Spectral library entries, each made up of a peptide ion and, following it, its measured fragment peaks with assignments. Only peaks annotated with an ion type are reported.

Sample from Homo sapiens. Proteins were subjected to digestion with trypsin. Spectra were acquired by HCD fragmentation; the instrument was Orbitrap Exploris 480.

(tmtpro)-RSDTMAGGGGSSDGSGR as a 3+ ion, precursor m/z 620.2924
112.087 [243] "immonium R-NH3"
157.109 [86] "y1-H2O"
158.093 [287] "y1-NH3"
175.119 [495] "y1"
215.114 [102] "y2-NH3"
332.191 [457] "b3++"
376.194 [999] "y4"
578.254 [107] "y6"
646.349 [84] "b3-NH3"
747.395 [141] "b4-NH3"
770.854 [106] "b14++"
836.350 [136] "y10"
893.374 [262] "y11"
964.406 [439] "y12"
1095.448 [110] "y13"
1196.495 [239] "y14"
Certainty: 99%

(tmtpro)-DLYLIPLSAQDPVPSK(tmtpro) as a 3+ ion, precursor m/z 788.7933
136.076 [357] "immonium Y"
169.134 [307] "int. PV-CO"
183.149 [333] "int. IP-CO"
185.092 [77] "int. PS"
197.129 [79] "int. PV"
211.144 [204] "int. IP"
213.087 [74] "int. DP"
244.093 [121] "int. QD"
280.166 [149] "int. PLS-H2O"
298.176 [130] "int. PLS"
305.214 [333] "intact tag"
318.206 [236] "y3++"
420.242 [157] "b1"
451.320 [442] "y1"
533.325 [231] "b2"
538.354 [281] "y2"
612.299 [137] "int. PLSAQD"
635.405 [999] "y3"
668.395 [121] "a3"
696.388 [610] "b3"
781.479 [108] "a4"
809.472 [826] "b4"
831.525 [154] "y5"
922.557 [395] "b5"
Certainty: 99%

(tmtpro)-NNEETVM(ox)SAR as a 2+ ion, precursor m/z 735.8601
112.087 [188] "immonium R-NH3"
158.093 [188] "y1-NH3"
175.119 [999] "y1"
246.156 [291] "y2"
305.215 [243] "intact tag"
316.162 [180] "y3-NH3"
333.189 [193] "y3"
419.257 [180] "b1"
616.341 [236] "y6-CH4SO"
662.342 [167] "b3"
703.863 [522] "prec-CH4SO++"
704.365 [552] "prec-CH4SO++ 13C"
745.384 [200] "y7-CH4SO"
791.386 [242] "b4"
892.433 [243] "b5"
Certainty: 99%